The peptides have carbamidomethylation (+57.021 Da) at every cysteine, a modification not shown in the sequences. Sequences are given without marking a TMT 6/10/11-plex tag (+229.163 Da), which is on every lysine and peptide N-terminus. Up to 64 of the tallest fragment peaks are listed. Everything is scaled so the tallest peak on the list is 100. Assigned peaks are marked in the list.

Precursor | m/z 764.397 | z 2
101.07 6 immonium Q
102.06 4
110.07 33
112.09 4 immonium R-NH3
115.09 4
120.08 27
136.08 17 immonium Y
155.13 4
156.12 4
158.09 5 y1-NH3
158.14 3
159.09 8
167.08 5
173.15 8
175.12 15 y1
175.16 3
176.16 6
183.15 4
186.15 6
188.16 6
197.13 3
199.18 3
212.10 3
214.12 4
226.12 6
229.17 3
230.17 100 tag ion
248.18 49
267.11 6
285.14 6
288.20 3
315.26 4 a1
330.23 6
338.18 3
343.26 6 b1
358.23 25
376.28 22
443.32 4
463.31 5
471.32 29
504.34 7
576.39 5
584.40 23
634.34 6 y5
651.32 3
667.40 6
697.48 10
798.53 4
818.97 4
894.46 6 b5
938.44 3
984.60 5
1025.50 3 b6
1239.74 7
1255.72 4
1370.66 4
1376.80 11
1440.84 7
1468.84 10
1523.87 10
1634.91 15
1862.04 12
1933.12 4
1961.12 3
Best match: LCLYDMIQSR (90%)
Modified residues: only the fixed ones
Bonds covered: 4 of 9
From protein: CST complex subunit TEN1 (TEN1, Q86WV5)
Neutral mass: 1526.779 Da
Stretches of unproven order: C2-D5, I7-S9

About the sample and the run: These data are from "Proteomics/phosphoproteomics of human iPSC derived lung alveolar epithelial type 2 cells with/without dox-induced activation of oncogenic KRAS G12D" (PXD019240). Taxon: Homo sapiens. The sample: strain: iPSC line with NKX2-1 GFP and SFTPC tdTomato reporters; material: iPSC-derived alveolar epithelial type 2 cells; genotype: doxycycline-inducible KRAS G12D in AAVS1; extract: whole proteome; tmt mix: doxycycline vs vehicle. Proteolytic enzyme: trypsin. Mass spectrometer used: Q Exactive HF-X. Fragment m/z values are singly charged equivalents where a charge could be assigned, and as recorded otherwise.